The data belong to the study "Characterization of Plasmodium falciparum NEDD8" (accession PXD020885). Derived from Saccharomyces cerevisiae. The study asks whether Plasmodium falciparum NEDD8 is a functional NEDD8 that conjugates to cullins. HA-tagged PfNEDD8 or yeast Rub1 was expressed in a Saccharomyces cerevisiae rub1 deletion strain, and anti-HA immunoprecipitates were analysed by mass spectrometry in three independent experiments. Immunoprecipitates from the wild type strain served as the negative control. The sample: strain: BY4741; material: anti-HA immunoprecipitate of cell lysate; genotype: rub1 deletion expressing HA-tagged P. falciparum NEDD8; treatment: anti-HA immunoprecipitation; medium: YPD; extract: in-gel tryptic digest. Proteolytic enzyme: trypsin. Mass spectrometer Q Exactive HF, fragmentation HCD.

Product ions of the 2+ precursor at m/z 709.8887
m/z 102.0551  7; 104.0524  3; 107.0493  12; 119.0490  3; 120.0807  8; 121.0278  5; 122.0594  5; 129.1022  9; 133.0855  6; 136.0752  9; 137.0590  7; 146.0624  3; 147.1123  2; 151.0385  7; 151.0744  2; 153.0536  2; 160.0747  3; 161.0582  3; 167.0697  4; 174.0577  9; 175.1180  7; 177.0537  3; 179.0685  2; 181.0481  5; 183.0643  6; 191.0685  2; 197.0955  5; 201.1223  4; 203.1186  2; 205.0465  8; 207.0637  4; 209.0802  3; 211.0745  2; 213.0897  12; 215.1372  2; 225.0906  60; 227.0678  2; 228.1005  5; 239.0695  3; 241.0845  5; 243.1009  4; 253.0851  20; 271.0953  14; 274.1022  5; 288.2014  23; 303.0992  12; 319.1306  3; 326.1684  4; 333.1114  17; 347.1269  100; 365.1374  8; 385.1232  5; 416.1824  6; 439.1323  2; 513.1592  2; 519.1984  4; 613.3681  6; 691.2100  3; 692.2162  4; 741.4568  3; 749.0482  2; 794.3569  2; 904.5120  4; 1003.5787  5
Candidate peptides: {"[Acetyl]-MEIVYKPLDIR": "very high, 99%"}
Formula: C65H107N15O18S; Bond coverage: 8 of 10; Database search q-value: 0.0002; Protein match: N-alpha-acetyltransferase 30 (MAK3, Q03503); Residues: 1-11; Protein's organism: Saccharomyces cerevisiae; Residues the ladder does not order: P7-D9
Explained peaks: 102.0551 [immonium E], 104.0524 [immonium M], 136.0752 [immonium Y], 146.0624 [a_1+], 174.0577 [b_1+], 175.1180 [y_1+], 288.2014 [y_2+], 303.0992 [b_2+], 416.1824 [b_3+], 613.3681 [y_5+], 741.4568 [y_6+], 904.5120 [y_7+], 1003.5787 [y_8+]